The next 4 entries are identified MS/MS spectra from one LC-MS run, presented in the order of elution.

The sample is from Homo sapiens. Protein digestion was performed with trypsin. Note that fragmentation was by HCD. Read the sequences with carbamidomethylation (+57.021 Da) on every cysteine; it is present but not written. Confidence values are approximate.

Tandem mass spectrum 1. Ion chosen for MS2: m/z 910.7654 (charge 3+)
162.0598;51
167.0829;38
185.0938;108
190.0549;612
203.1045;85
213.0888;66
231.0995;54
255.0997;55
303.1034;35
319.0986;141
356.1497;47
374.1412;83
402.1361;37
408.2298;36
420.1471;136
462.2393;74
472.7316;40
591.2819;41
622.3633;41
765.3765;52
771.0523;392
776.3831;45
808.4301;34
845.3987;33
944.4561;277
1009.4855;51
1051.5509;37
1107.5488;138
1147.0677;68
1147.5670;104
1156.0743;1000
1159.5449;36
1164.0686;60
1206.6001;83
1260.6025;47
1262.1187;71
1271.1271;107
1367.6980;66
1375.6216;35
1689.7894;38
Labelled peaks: y(3) +WEK 462.2393, y(4) +E 591.2819, y(7) +PQQ 944.4561, y(7)++ 472.7316, y(9) +SQ 1159.5449, y(10) +T 1260.6025, y(11) +D 1375.6216, y(14) +GEK 1689.7894, y(14)++ 845.3987, y(17)++ +NTI 1009.4855, y(19)++ +PV 1107.5488, y(20)++ +P 1156.0743, y(20)+++ 771.0523, y(21)++ +T 1206.6001, y(22)++ +E 1271.1271, b(1) +[+42.0106]-M[+15.9949] 190.0549, b(2) +E 319.0986, b(3) +T 420.1471, y(20)-H2O++ 1147.0677, y(20)-NH3++ 1147.5670, y(22)-H2O++ 1262.1187, b(2)-CH4SO 255.0997, b(3)-CH4SO 356.1497, b(3)-H2O 402.1361, a(1) 162.0598, int. ET-CO 203.1045, int. ET-H2O 213.0888, int. ET 231.0995, int. PPVN 408.2298, int. PPVNTI 622.3633
Peptide: [+42.0106]-M[+15.9949]ETPPVNTIGEKDTSQPQQEWEK
How sure: confident

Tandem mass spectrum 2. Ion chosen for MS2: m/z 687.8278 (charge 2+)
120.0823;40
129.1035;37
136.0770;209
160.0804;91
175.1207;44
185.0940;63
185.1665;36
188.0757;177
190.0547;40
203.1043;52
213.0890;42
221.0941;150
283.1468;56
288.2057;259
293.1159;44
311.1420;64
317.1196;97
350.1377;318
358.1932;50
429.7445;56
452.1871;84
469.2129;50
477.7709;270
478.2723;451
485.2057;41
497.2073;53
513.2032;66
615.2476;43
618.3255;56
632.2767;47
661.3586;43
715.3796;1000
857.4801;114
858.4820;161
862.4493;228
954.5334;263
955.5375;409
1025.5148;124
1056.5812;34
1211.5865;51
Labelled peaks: y(1) +R 175.1207, y(2) +L 288.2057, y(6) 618.3255, y(7) +P 715.3796, y(7)++ 358.1932, y(8) +F 862.4493, y(9) +Y 1025.5148, y(11) +GE 1211.5865, b(2) +YG 221.0941, b(3) +E 350.1377, b(4) +Y 513.2032, a(4) 485.2057, int. YF-CO 283.1468, int. EY 293.1159, int. YF 311.1420, int. GEYF 497.2073, imm. F 120.0823, imm. Y 136.0770
Peptide: YGEYFPGTGDLR
How sure: probable

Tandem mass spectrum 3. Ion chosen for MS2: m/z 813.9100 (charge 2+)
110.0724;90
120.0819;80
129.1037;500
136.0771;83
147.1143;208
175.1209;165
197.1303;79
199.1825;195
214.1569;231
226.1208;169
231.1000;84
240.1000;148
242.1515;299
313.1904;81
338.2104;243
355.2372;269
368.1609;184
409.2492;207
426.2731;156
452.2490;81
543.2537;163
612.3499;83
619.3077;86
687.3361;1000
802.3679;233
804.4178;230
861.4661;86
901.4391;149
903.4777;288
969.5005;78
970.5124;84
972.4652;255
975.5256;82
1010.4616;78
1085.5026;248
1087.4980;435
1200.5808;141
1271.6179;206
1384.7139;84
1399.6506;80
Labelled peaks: y(1) +K 147.1143, y(6) 687.3361, y(7) +D 802.3679, y(8) +V 901.4391, y(9) +A 972.4652, y(10) +D 1087.4980, y(11) +L 1200.5808, y(12) +A 1271.6179, y(13) +L 1384.7139, b(2) +QL 242.1515, b(3) +L 355.2372, b(4) +A 426.2731, y(1)-H2O 129.1037, b(3)-NH3 338.2104, b(4)-NH3 409.2492, a(2) 214.1569, p-H2O++ 804.4178, int. PQ 226.1208
Peptide: QLLALDAVDPQGEEK as its M+1 isotope
How sure: probable

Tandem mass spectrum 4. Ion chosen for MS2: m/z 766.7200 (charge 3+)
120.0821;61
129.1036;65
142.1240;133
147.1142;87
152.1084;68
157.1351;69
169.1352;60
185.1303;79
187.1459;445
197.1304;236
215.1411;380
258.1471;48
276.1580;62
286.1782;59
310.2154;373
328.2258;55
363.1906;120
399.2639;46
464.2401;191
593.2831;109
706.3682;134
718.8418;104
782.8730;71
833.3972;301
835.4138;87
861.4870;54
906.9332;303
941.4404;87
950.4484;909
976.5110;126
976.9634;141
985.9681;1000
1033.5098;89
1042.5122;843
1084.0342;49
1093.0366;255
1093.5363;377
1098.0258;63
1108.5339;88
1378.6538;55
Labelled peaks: y(1) +K 147.1142, y(2) +E 276.1580, y(3) +S 363.1906, y(4) +T 464.2401, y(5) +E 593.2831, y(6) +L 706.3682, y(7) +E 835.4138, y(9) +SW 1108.5339, y(12)++ +GRD 718.8418, y(13)++ +Q 782.8730, y(14)++ +T 833.3972, y(15)++ +F 906.9332, y(16)++ +S 950.4484, y(17)++ +A 985.9681, y(18)++ +L 1042.5122, y(19)++ +T 1093.0366, b(2) +LT 215.1411, b(3) +L 328.2258, b(4) +A 399.2639, y(1)-H2O 129.1036, y(2)-H2O 258.1471, y(16)-H2O++ 941.4404, y(17)-H2O++ 976.9634, y(18)-H2O++ 1033.5098, y(19)-H2O++ 1084.0342, b(2)-H2O 197.1304, b(3)-H2O 310.2154, a(2) 187.1459, int. LA-CO 157.1351, int. LA 185.1303, int. TLA 286.1782, imm. F 120.0821, y(19)++ isotope 1093.5363
Peptide: LTLASFTQGRDSWELETSEK
How sure: confident